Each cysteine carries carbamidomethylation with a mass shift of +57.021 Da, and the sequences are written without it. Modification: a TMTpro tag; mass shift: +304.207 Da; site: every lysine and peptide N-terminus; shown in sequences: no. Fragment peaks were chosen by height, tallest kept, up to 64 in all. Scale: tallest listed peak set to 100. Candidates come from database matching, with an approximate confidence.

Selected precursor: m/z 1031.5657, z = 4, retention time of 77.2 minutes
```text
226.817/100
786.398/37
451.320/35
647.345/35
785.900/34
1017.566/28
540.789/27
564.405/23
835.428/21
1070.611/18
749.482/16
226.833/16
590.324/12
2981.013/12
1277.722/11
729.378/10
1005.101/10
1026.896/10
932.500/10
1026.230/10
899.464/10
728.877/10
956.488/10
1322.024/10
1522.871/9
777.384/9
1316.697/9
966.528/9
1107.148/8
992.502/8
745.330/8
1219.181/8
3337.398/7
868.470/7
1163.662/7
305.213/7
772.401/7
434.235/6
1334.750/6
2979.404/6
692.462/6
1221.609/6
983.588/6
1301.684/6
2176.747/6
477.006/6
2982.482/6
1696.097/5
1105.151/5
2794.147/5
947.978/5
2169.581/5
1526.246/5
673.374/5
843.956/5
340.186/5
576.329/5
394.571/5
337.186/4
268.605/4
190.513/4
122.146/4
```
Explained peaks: y1 = 451.320, y2 = 564.405, y3 = 692.462, y4 = 749.482, y6 = 983.588, y7 = 1070.611, y11 = 1522.871, y16^2 = 1163.662, b5^2 = 434.235, b6 = 966.528, b7^2 = 540.789, b8^2 = 590.324, b9^2 = 647.345, b10^2 = 728.877, b11^2 = 785.900, b12^2 = 835.428, b13^2 = 899.464, b14^2 = 956.488, y17-17^2 = 1219.181, b11-17^2 = 777.384, b14-17^2 = 947.978, int PLE = 340.186, cleaved tag = 305.213, b10^2 13C = 729.378, b11^2 13C = 786.398
Match: RGDYAVNVNYNVQNAGEKPLEISSFGQLK (confident)
Molecular formula: C165[13C]21H295N43[15N]6O55; Share of listed intensity explained: 50%; Bonds covered: 17 of 28; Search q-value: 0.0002; Precursor neutral mass: 4122.234 Da

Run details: The proteins had been digested by trypsin. The data come from Orbitrap Fusion Lumos.